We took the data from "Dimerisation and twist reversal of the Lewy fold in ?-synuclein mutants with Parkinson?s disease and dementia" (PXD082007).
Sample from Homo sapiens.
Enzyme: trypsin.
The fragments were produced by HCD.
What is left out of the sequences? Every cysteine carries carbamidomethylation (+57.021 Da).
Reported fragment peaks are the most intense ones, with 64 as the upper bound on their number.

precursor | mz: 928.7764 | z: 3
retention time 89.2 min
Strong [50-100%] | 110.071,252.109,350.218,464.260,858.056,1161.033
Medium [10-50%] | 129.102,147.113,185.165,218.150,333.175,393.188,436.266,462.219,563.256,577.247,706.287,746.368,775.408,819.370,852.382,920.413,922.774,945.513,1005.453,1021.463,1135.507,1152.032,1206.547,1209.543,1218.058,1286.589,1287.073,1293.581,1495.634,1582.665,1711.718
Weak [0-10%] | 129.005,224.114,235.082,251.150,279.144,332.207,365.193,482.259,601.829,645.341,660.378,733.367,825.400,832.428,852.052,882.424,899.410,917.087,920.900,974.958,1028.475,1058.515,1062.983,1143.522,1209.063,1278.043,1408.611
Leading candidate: VIHNPVDGIKESSDSANTTIEDEDAK
Reliability: 99%
Close rivals: n/a
Molecular formula: C115H186N32O48; Matched intensity: 89%; Bond coverage: 23 of 25; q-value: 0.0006; Protein match: Calcium/calmodulin-dependent protein kinase type II subunit beta (CAMK2B, Q13554); Location: 383-408; Taxon: Homo sapiens; Specificity: one end was not made by the enzyme
Fragment assignments: [(110.071, "immonium H"), (129.102, "y(1)-H2O"), (147.113, "y(1)"), (185.165, "a(2)"), (218.150, "y(2)"), (224.114, "int(HN-CO)"), (251.150, "int(IH)"), (252.109, "int(HN)"), (332.207, "b(3)-H2O"), (333.175, "y(3)"), (350.218, "b(3)"), (365.193, "int(IHN)"), (436.266, "a(4)"), (462.219, "y(4)"), (464.260, "b(4)"), (482.259, "int(PVDGI)"), (577.247, "y(5)"), (601.829, "b(11)++"), (645.341, "b(12)++"), (660.378, "b(6)"), (706.287, "y(6)"), (746.368, "b(14)++"), (775.408, "b(7)"), (819.370, "y(7)"), (825.400, "b(16)++"), (832.428, "b(8)"), (858.056, "y(24)+++"), (882.424, "b(17)++"), (920.413, "y(8)"), (922.774, "precursor-H2O+++"), (945.513, "b(9)"), (974.958, "b(19)-NH3++"), (1005.453, "y(19)++"), (1021.463, "y(9)"), (1062.983, "y(20)++"), (1135.507, "y(10)"), (1152.032, "y(22)-H2O++"), (1161.033, "y(22)++"), (1206.547, "y(11)"), (1209.063, "y(23)-H2O++"), (1209.543, "y(23)-NH3++"), (1218.058, "y(23)++"), (1286.589, "y(24)++"), (1293.581, "y(12)"), (1408.611, "y(13)"), (1495.634, "y(14)"), (1582.665, "y(15)"), (1711.718, "y(16)")]